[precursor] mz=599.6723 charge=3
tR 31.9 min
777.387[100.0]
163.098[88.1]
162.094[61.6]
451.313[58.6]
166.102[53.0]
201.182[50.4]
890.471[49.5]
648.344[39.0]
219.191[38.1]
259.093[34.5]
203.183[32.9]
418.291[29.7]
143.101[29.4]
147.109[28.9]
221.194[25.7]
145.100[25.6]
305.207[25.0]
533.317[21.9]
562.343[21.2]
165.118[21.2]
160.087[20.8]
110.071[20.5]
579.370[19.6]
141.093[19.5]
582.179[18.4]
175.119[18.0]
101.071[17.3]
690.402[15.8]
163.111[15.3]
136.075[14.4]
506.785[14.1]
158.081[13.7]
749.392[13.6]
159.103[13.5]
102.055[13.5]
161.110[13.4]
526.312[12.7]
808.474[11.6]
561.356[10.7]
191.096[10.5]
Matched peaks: 101.071 (immonium Q), 102.055 (immonium E), 305.207 (whole tag), 418.291 (b1), 451.313 (y1), 533.317 (b2), 561.356 (y2-H2O), 562.343 (y2-NH3), 579.370 (y2), 648.344 (b3), 690.402 (y3-NH3), 749.392 (a4), 777.387 (b4), 808.474 (y4), 890.471 (b5)
Candidate peptides:
1. [iTRAQ8plex]-IDDEIVTQQK[iTRAQ8plex] 90%
Formula: C64[13C]14H133N19[15N]2O26
Calculated mass: 1796.0141 Da
Mass error: -10.6 ppm
Intensity explained: 39%
Bond coverage: 8 of 9
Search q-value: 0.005
Protein: ADP-ribose pyrophosphatase, mitochondrial (Nudt9, A0A0V1F0D3)
Residues: 34-43
Neutral mass: 1795.995 Da
Peptide ends: one end was not made by the enzyme

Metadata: The sample under study is from Trichinella pseudospiralis. Protease used: trypsin. Instrument: Q Exactive.